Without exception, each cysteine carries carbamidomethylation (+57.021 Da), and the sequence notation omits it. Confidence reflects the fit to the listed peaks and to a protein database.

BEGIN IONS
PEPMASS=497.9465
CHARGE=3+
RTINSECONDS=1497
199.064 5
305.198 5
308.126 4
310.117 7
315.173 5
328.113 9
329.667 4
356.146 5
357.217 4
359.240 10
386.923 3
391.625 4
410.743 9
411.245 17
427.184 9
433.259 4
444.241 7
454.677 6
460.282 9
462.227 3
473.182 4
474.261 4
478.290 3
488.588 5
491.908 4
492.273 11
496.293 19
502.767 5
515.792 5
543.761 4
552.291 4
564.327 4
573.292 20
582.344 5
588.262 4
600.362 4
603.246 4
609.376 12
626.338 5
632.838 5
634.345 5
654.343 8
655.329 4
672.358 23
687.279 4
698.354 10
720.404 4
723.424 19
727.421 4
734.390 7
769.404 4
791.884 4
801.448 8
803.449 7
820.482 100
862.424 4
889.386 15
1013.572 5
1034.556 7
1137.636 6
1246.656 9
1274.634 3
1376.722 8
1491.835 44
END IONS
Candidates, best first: {"KVESEVPNLHALR": "secure, 99%"}
Modifications: none | Calculated mass: 1490.8205 Da | Error: -1.9 ppm | Backbone bonds with an ion: 9 of 12 | From protein: Osmosensitive K+ channel His kinase sensor (Fjoh_1971, A5FIH2) | Protein positions: 231-243 | Residues whose order the peaks leave open: K1-V2, A11-R13
Peak labels: 305.198 (y5++), 357.217 (b3), 359.240 (y3), 410.743 (y7++), 444.241 (b4), 460.282 (y8++), 478.290 (y4-H2O), 492.273 (precursor-NH3+++), 496.293 (y4), 515.792 (y9-H2O++), 573.292 (b5), 609.376 (y5), 632.838 (y11++), 654.343 (b6-H2O), 655.329 (b6-NH3), 672.358 (b6), 723.424 (y6), 769.404 (b7), 803.449 (y7-NH3), 820.482 (y7), 1246.656 (y11-H2O), 1491.835 (precursor)

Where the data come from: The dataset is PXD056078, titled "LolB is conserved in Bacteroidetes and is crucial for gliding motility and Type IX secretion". Source species: Flavobacterium johnsoniae. The proteins underwent trypsin digestion. Instrument of acquisition: timsTOF Pro.